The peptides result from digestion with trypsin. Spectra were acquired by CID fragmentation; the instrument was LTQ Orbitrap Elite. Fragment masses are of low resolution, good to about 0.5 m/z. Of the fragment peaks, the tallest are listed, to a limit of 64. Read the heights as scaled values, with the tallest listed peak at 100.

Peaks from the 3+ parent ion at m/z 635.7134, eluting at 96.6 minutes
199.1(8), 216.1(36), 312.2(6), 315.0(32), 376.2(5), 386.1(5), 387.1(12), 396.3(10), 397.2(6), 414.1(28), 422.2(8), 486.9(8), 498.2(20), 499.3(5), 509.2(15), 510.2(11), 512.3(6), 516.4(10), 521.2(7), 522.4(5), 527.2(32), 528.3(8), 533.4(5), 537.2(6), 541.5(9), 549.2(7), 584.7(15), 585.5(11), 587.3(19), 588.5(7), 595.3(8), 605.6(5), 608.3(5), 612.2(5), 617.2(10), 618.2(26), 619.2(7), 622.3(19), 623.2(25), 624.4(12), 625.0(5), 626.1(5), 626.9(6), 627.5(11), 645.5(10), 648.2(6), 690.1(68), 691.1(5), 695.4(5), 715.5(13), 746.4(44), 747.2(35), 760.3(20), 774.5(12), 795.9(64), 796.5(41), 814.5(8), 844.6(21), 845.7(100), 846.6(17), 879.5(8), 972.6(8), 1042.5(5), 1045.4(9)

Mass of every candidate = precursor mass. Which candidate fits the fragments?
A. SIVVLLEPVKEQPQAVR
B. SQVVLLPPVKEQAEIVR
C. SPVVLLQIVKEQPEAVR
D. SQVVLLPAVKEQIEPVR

Chosen: B (SQVVLLPPVKEQAEIVR). Matched ions (b and y): 4 for A, 18 for B, 2 for C and 11 for D.

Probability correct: 0.99
What each peak is: 845.7 = y15++ | 690.1 = y12++ | 795.9 = y14++ | 746.4 = y13++ | 216.1 = b2 | 527.2 = b5 | 315.0 = b3 | 414.1 = b4 | 623.2 = b6-NH3 | 844.6 = y7 | 760.3 = b14++ | 498.2 = y13+++ or y4-H2O | 587.3 = y5 | 622.3 = b6-H2O | 509.2 = b5-H2O | 584.7 = y10++ | 715.5 = y6 | 387.1 = y3 | 624.4 = b6-NH3 isotope | 516.4 = y4 | 396.3 = b4-H2O | 486.9 = y8++ | 528.3 = b5 isotope | 972.6 = y8 | 588.5 = y5 isotope | 695.4 = b13++ | 386.1 = a4